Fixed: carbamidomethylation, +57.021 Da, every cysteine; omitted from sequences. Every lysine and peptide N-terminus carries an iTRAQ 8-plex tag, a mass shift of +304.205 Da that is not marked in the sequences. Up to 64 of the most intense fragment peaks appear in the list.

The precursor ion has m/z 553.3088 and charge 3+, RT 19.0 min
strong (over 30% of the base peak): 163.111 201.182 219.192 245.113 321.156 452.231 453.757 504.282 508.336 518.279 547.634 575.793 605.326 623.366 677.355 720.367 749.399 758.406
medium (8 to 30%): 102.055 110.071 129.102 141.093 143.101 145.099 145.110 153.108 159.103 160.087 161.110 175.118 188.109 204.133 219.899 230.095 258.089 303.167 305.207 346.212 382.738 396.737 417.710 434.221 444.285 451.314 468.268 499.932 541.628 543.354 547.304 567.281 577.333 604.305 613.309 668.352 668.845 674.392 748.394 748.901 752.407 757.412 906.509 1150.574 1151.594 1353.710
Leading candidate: RVMTNEDGK (0.99)
Modifications: only the fixed ones
Elemental formula: C55[13C]14H120N20[15N]2O22S
Precursor error: -2.0 ppm
Share of listed intensity explained: 31%
Measured neutral mass: 1656.905 Da
Peak assignments: b7²⁺ 575.793 | y2 508.336 | precursor-NH3³⁺ 547.634 | b6²⁺ 518.279 | b5²⁺ 453.757 | y3 623.366 | precursor-H2O³⁺ 547.304 | b2-NH3 543.354 | y1 451.314 | b7 1150.574 | b8²⁺ 604.305 | b3-NH3 674.392 | b4²⁺ 396.737 | b7-NH3²⁺ 567.281 | b5 906.509 | b3²⁺ 346.212 | y4 752.407 | Imm-E 102.055

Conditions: Taxon: Penaeus vannamei. Sample details: material: hepatopancreas; treatment: white spot syndrome virus infection; time: 12 h post infection. Proteins were subjected to digestion with trypsin. The spectra were recorded on Q Exactive HF.